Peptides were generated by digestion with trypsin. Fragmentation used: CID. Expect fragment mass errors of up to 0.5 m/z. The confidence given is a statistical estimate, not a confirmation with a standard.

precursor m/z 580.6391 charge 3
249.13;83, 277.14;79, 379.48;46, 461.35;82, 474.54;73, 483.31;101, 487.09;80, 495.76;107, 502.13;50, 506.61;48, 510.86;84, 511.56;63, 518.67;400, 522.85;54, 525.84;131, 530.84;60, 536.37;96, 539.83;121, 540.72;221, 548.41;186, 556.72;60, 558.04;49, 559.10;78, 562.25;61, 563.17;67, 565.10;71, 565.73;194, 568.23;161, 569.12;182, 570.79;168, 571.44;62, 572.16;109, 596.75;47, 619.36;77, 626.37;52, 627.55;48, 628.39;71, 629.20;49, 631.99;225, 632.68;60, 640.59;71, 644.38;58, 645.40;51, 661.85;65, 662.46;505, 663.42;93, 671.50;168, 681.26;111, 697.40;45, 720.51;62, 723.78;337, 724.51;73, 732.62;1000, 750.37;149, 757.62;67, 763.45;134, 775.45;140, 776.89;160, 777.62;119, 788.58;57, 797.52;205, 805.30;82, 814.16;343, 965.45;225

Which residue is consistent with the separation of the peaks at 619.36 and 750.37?
They sit 131.01 apart, and that matches methionine (M) (residue mass 131.04).

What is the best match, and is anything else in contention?
IYDKVMSQINSGSGIK (prob. 0.99)

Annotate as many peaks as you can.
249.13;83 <a2>, 277.14;79 <b2>, 379.48;46 <unassigned>, 461.35;82 <y5>, 474.54;73 <unassigned>, 483.31;101 <b8^2>, 487.09;80 <unassigned>, 495.76;107 <y10^2>, 502.13;50 <unassigned>, 506.61;48 <unassigned>, 510.86;84 <unassigned>, 511.56;63 <unassigned>, 518.67;400 <unassigned>, 522.85;54 <unassigned>, 525.84;131 <unassigned>, 530.84;60 <b9-18^2>, 536.37;96 <unassigned>, 539.83;121 <b9^2>, 540.72;221 <unassigned>, 548.41;186 <y6>, 556.72;60 <unassigned>, 558.04;49 <unassigned>, 559.10;78 <unassigned>, 562.25;61 <unassigned>, 563.17;67 <unassigned>, 565.10;71 <unassigned>, 565.73;194 <unassigned>, 568.23;161 <unassigned>, 569.12;182 <unassigned>, 570.79;168 <unassigned>, 571.44;62 <unassigned>, 572.16;109 <unassigned>, 596.75;47 <b10^2>, 619.36;77 <b5>, 626.37;52 <unassigned>, 627.55;48 <unassigned>, 628.39;71 <unassigned>, 629.20;49 <unassigned>, 631.99;225 <unassigned>, 632.68;60 <unassigned>, 640.59;71 <b11^2>, 644.38;58 <y7-18>, 645.40;51 <unassigned>, 661.85;65 <unassigned>, 662.46;505 <y7>, 663.42;93 <y7 13C>, 671.50;168 <unassigned>, 681.26;111 <unassigned>, 697.40;45 <unassigned>, 720.51;62 <unassigned>, 723.78;337 <unassigned>, 724.51;73 <unassigned>, 732.62;1000 <y14^2>, 750.37;149 <b6>, 757.62;67 <unassigned>, 763.45;134 <unassigned>, 775.45;140 <y8>, 776.89;160 <unassigned>, 777.62;119 <unassigned>, 788.58;57 <unassigned>, 797.52;205 <b15^2>, 805.30;82 <unassigned>, 814.16;343 <y15^2>, 965.45;225 <b8>

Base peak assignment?
m/z 732.62: y14^2, the last 14 residues (DKVMSQINSGSGIK), charge 2+.

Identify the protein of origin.
Long-chain-fatty-acid--CoA ligase (CGI_10007209, K1PUL2), residues 465 to 480 (shared; other genes: 8).